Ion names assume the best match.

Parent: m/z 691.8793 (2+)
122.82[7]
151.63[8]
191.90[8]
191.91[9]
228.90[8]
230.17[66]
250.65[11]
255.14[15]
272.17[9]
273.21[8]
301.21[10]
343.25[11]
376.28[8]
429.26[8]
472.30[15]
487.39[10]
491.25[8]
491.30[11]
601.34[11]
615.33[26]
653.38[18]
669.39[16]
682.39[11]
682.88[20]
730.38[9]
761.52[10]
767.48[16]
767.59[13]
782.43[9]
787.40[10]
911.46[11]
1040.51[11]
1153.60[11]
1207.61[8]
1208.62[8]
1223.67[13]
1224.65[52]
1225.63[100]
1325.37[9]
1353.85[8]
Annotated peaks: 230.17: whole tag; 682.88: precursor-H2O++; 653.38: y4; 472.30: b2; 343.25: b1; 601.34: b3; 1040.51: y7; 911.46: y6; 787.40: b5; 730.38: b4; 782.43: y5; 376.28: y1
Matches: {"[TMT6plex]-LEEEGYGK[TMT6plex]": "99%"}
Modified residues: a TMT 6/10/11-plex tag on the N-terminus and a TMT 6/10/11-plex tag on K8; Chemical formula: C56[13C]8H101N11[15N]2O20; Theoretical neutral mass: 1381.7495 Da; Mass error: -3.9 ppm; Matched intensity: 32%; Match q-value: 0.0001; Protein: Peptide methionine sulfoxide reductase MsrB (msrB, A0AAQ2MWJ2); Position in protein: 134-141; Protein's organism: Lacticaseibacillus rhamnosus

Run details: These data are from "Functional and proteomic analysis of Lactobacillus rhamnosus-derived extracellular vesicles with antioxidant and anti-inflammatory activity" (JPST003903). The sample was obtained from Lacticaseibacillus rhamnosus. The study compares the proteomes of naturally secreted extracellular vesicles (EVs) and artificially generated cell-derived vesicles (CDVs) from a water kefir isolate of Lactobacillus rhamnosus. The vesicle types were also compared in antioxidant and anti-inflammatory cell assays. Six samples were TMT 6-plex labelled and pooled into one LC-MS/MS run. Experimental condition: strain: BS-Pro-8 (KCTC 15876BP); material: bacterial vesicles (extracellular vesicles and cell-derived vesicles, pooled); method: TMT 6-plex, nano-LC C18, Orbitrap Exploris 480; tmt channels: extracellular vesicles and cell-derived vesicles. Peptides were generated by digestion with trypsin. MS/MS fragmentation: HCD.